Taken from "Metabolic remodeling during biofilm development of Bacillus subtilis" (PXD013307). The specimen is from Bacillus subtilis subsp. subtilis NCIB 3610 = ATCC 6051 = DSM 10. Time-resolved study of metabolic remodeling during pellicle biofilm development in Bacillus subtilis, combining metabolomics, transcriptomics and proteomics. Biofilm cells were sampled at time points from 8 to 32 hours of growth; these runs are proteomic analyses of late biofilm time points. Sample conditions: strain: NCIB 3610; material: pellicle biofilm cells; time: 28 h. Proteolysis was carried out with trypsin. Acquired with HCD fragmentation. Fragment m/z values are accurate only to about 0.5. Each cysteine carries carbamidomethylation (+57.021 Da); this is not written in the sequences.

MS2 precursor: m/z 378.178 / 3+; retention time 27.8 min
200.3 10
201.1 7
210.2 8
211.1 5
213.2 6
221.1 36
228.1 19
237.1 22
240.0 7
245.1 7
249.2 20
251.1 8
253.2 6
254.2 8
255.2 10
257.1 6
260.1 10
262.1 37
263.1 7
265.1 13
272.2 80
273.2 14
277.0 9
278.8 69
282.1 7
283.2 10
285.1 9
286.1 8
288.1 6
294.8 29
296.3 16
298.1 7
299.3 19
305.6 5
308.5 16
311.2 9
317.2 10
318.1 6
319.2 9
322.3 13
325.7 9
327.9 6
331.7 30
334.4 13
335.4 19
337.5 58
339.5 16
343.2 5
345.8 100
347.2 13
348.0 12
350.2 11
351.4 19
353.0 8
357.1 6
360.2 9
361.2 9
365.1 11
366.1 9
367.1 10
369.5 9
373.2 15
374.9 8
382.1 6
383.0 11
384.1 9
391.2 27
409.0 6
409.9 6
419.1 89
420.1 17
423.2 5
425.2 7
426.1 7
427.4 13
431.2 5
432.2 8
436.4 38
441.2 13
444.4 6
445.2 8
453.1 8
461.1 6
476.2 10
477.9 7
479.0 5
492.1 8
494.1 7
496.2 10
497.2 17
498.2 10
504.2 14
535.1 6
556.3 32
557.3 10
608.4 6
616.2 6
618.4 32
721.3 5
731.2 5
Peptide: NM[+15.9949]DSLHFPR
Conf.: 0.98
Modifications: oxidation on M2; Formula: C48H73N15O15S; Share of listed intensity explained: 26%; Bonds covered: 5 of 8; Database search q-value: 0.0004; Protein match: SPbeta prophage-derived uncharacterized N-acetyltransferase YokL (yokL, O31995); Protein positions: 34-42; Precursor neutral mass: 1131.512 Da; Order not fixed by the main ion series: N1-M2, D3-S4, P8-R9
Ion assignments:
262.1  b(2)
272.2  y(2)
278.8  y(4)^2
335.4  y(5)^2
419.1  y(3)
420.1  y(3) 13C
436.4  y(7)^2
556.3  y(4)
557.3  y(4) 13C